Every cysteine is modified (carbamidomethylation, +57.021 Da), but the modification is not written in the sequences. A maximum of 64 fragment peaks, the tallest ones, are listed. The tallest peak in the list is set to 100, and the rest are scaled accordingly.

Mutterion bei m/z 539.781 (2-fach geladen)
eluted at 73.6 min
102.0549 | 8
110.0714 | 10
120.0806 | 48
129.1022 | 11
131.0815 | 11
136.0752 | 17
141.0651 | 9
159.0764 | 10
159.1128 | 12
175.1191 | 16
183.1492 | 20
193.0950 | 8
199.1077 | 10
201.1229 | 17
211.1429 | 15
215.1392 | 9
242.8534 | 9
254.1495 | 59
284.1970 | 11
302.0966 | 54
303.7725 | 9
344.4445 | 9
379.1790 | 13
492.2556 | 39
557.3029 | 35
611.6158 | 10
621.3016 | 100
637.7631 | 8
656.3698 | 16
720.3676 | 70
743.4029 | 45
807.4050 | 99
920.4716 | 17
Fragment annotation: 175.1191 (y1 +R); 379.1790 (y3 +M[+15.9949]G); 492.2556 (y4 +L); 621.3016 (y5 +E); 720.3676 (y6 +V); 807.4050 (y7 +S); 920.4716 (y8 +L); 159.0764 (b2 +GT); 557.3029 (y5-CH4SO); 656.3698 (y6-CH4SO); 743.4029 (y7-CH4SO); 141.0651 (b2-H2O); 254.1495 (b3-H2O); 131.0815 (a2); 201.1229 (int(LS)); 215.1392 (int(TL)); 102.0549 (immonium E)
Proposed sequence: GTLSVELM[+15.9949]GR
Posterior probability: 99%
PTMs: oxidation on M8
Elemental formula: C44H79N13O16S
Calculated mass: 1077.5488 Da
Intensity explained: 69%
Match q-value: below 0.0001
Protein: Glucose-1-phosphate thymidylyltransferase (BSQ49_04010, A0A3Q8C975)
Residues: 208-217

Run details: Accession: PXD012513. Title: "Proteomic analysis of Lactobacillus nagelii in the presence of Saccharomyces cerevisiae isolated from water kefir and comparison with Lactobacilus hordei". The sample: organism: Liquorilactobacillus hordei; strain: TMW 1.1822; material: whole culture cells; treatment: none (single culture); time: 10 hour; medium: water kefir medium. Protease used: trypsin. Instrument = Q Exactive HF; fragmentation = HCD.